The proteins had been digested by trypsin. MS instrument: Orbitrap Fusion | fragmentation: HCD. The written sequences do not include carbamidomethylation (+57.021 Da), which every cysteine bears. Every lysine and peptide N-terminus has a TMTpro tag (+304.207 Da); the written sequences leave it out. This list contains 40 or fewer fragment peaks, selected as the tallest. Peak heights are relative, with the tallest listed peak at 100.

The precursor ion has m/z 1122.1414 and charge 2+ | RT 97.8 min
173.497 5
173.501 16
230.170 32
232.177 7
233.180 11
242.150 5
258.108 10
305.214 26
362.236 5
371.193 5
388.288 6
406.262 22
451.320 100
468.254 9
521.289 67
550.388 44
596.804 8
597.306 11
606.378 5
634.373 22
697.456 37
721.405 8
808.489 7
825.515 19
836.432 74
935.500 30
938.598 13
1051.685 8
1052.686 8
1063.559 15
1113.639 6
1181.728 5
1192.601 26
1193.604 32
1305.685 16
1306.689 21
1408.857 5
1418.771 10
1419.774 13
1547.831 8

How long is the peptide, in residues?
It has 14 residues.

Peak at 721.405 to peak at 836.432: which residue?
Here the gap is 115.027, a match for aspartate (D) with its residue mass of 115.027.

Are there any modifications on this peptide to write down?
No, nothing to report.

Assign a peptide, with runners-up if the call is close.
TDLSDVQELLQFVK
Assignment confidence: almost certain

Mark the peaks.
y1 451.320
y2 550.388
y3 697.456
y4 825.515
y5 938.598
y6 1051.685
b1 406.262
b2 521.289
b3 634.373
b4 721.405
b5 836.432
b6 935.500
b7 1063.559
b8 1192.601
b9 1305.685
b10 1418.771
y4-17 808.489
a3 606.378
prec-17(2+) 1113.639
LQ internal 242.150
QE internal 258.108
QEL internal 371.193
intact tag 305.214
y6 iso1 1052.686
b8 iso1 1193.604
b9 iso1 1306.689
b10 iso1 1419.774